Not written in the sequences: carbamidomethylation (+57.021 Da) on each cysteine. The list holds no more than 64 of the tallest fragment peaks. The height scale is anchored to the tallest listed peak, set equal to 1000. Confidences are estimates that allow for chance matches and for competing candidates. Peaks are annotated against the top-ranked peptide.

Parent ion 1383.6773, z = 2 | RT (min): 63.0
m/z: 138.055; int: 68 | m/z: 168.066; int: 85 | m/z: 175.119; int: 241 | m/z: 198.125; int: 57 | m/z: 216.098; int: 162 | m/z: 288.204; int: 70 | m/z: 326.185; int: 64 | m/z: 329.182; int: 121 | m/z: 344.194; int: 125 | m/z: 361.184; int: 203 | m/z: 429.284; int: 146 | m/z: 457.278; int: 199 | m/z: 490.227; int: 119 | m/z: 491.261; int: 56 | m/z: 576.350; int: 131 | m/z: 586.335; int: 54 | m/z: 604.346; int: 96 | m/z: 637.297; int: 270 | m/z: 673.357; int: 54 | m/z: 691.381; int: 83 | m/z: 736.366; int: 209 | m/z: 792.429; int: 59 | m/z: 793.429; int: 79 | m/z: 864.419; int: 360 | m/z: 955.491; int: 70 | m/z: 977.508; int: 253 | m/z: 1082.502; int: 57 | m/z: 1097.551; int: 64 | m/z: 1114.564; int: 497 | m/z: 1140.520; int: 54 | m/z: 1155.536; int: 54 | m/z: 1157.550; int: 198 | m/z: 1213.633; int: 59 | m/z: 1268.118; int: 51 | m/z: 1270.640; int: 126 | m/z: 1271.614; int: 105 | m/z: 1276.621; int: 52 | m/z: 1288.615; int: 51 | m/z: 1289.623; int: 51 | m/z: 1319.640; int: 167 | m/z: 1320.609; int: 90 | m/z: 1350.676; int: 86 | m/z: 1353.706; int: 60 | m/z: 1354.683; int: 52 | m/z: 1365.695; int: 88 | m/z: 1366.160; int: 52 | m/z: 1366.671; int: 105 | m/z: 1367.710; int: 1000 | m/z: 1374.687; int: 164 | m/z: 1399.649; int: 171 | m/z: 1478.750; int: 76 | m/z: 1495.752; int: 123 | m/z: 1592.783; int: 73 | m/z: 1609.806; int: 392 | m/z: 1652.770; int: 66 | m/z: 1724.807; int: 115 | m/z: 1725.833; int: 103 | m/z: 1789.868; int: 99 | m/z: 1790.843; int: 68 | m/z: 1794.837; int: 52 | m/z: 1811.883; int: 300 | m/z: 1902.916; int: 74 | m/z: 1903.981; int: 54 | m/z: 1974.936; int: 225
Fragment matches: 1367.710: y12; 1114.564: y9; 1609.806: y14; 864.419: y7; 1811.883: y16; 637.297: y5; 977.508: y8; 175.119: y1; 1974.936: y17; 736.366: y6; 361.184: y3; 457.278: b4; 1157.550: b10; 1399.649: b12; 1319.640: y23++; 1374.687: prec-H2O++; 216.098: int(SQ); 429.284: a4; 576.350: a5; 1270.640: y11; 344.194: b3; 1495.752: y13; 329.182: int(SQI); 490.227: y4; 1271.614: b11; 1789.868: b16; 604.346: b5; 1350.676: y12-NH3; 691.381: b6; 1478.750: y13-NH3; 1902.916: b17; 1592.783: y14-NH3; 955.491: b8; 1652.770: b15; 326.185: b3-H2O; 1097.551: y9-NH3; 792.429: b7; 1213.633: y10; 198.125: b2-H2O; 1140.520: b10-NH3; 673.357: b6-H2O; 586.335: b5-H2O; 1155.536: y20++; 1794.837: y16-NH3
Rank 1: KSQIFSTYSDNQPGVHIQVFEGER
How sure: very high, 99%
Lower-ranked matches: nothing close
PTMs: none; Calculated monoisotopic mass: 2765.3409 Da; Precursor error: -0.3 ppm; Matched intensity: 84%; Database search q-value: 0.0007; Observed mass: 2765.340 Da; Order not shown by the fragments: S2-Q3, S9-D10, G22-E23

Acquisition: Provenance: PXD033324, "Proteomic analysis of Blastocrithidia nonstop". The sample: organism: Blastocrithidia nonstop; strain: p57; material: cells; extract: tryptic peptides (FASP). Cleaved with trypsin. The instrument in this experiment was LTQ Orbitrap Elite; ions were fragmented by HCD.